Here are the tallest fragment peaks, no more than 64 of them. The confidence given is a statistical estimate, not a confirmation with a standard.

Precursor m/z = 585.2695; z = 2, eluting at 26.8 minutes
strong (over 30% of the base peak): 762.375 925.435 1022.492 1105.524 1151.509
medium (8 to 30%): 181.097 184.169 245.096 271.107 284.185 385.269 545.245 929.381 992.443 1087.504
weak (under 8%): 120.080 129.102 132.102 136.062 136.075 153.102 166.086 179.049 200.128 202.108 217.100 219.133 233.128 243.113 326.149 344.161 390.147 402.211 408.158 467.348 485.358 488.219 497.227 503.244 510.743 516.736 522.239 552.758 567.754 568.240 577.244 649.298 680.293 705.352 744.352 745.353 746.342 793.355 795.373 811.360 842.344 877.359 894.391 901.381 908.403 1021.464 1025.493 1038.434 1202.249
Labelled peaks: 132.10 is y1 +L, 219.13 is y2 +S, 705.35 is y6, 762.38 is y7 +G, 925.44 is y8 +Y, 1022.49 is y9 +P, 245.10 is b2 +M[+15.9949]P, 408.16 is b3 +Y, 1038.43 is b9, 745.35 is y7-NH3, 908.40 is y8-NH3, 181.10 is b2-CH4SO, 344.16 is b3-CH4SO, 390.15 is b3-H2O, 217.10 is a2, 136.08 is immonium Y
Suggested sequence: M[+15.9949]PYGSRENSL
Est. probability: 0.99
Mods: oxidation on M1; Theoretical neutral mass: 1168.5183 Da; Intensity explained: 42%; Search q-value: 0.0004; Protein: Dipeptidyl peptidase 9 (DPP9, Q86TI2); Residues: 77-86

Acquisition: Sample species: Homo sapiens. Experimental condition: strain: C1R.B*35:01; material: B-lymphoblastoid cells; genotype: transfected with HLA-B*35:01; treatment: uninfected; extract: HLA class I peptides immunopurified with W6/32 antibody; fraction: pool 2. Digestion: none; peptides measured without protease treatment. The instrument was Q Exactive.